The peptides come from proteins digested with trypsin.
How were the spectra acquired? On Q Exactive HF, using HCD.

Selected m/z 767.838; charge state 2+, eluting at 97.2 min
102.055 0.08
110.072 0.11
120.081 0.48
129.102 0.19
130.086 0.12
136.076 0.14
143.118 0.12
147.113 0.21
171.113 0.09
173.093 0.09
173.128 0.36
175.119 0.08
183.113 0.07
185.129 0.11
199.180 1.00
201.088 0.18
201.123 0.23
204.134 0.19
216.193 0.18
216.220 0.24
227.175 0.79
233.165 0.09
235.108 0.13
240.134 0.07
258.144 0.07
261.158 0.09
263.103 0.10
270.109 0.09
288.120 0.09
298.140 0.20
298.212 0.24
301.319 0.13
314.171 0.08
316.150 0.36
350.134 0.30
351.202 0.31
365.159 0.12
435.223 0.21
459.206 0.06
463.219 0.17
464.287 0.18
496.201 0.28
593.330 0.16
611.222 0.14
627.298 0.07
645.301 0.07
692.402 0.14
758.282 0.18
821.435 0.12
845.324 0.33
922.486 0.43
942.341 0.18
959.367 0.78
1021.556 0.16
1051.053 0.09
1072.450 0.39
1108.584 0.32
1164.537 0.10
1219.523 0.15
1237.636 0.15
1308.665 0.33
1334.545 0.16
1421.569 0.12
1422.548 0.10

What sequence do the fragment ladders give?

The precursor sits at m/z 767.838 with charge 2+, so the neutral mass is 1533.661 Da.

y ions in order from the C-terminus, measured from water plus a proton (19.018):
y1 175.119: +156.101 = R
y3 365.159: +190.040 = a gap that fits C + S (order open)
y4 496.201: +131.042 = M
y5 611.222: +115.021 = D
y6 758.282: +147.060 = F
y7 845.324: +87.042 = S
y8 959.367: +114.043 = N
y9 1072.450: +113.083 = L/I
y10 1219.523: +147.073 = F
y11 1334.545: +115.022 = D
y12 1421.569: +87.024 = S
Intact peptide (MH+) less the final y ion: 113.10 = L/I

b ladder as read from the N-terminus, with a proton (1.007) as the base:
b2 201.123: +200.116 = a gap that fits L/I + S, or T + V (order open)
b3 316.150: +115.027 = D
b4 463.219: +147.069 = F

Together the steps give LSDFLNSFDM(190.040 Da)R, with each open stretch written as its mass. Mass does not tell L from I, so L stands for either.

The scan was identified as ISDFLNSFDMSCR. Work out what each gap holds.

SC weighs 190.041, for the gap of 190.040.
The peptide's calculated mass is 1533.659 Da.

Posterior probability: 99%
What each peak is: 120.08 [immonium F], 173.13 [a2], 175.12 [y1], 183.11 [b2-H2O], 201.12 [b2], 298.14 [b3-H2O], 316.15 [b3], 350.13 [int(SDF)], 365.16 [y3], 435.22 [a4], 463.22 [b4], 496.20 [y4], 611.22 [y5], 758.28 [y6], 845.32 [y7], 942.34 [y8-NH3], 959.37 [y8], 1072.45 [y9], 1219.52 [y10], 1334.55 [y11], 1421.57 [y12]
Probably mixed in: LLAESVTEVEIFGK, 2+, precursor 767.92. Ions: 147.11 [y1], 204.13 [y2], 227.18 [b2], 298.21 [b3], 351.20 [y3], 464.29 [y4], 593.33 [y5], 821.44 [y7], 922.49 [y8], 1021.56 [y9], 1108.58 [y10], 1308.67 [y12]